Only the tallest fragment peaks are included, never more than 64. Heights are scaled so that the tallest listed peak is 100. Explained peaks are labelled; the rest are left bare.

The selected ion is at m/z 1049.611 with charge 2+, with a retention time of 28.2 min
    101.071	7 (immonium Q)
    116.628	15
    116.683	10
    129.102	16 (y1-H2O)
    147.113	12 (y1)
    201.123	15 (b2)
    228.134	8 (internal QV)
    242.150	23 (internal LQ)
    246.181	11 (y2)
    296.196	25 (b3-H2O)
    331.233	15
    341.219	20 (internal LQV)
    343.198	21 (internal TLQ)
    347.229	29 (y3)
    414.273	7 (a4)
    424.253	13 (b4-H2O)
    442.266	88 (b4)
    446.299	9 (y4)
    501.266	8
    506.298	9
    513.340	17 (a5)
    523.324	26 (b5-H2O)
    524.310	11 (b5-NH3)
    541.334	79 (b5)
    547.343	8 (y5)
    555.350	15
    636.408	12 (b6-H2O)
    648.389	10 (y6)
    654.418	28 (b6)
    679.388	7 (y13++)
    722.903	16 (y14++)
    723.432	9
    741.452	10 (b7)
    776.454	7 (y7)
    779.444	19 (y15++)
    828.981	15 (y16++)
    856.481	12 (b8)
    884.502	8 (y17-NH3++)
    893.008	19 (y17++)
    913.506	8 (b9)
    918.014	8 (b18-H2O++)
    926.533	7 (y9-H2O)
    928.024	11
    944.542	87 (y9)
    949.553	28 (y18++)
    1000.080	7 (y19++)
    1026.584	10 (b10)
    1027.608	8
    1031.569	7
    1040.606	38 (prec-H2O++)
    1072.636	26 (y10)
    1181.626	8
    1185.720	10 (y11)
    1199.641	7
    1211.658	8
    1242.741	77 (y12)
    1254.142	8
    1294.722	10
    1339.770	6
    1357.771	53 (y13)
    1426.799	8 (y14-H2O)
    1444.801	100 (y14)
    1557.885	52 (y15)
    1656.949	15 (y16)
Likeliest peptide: VTLQVISN[+0.9840]GLKPAQTTVTVK
Confidence: almost certain
Modifications: deamidation on N8
Formula: C93H164N24O30
Matched intensity: 88%
Backbone bonds with an ion: 18 of 19
Species: Akkermansia muciniphila
Observed mass: 2097.207 Da
Order not shown by the fragments: P12-A13

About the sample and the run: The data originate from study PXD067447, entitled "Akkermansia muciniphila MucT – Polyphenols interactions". The sample material stems from Akkermansia muciniphila ATCC BAA-835. The sample: strain: MucT (ATCC BAA-835); material: cells; medium: basal medium; treatment: vehicle control; time: 21 h. Proteins were subjected to digestion with trypsin. Mass spectrometer Orbitrap Exploris 480, fragmentation HCD.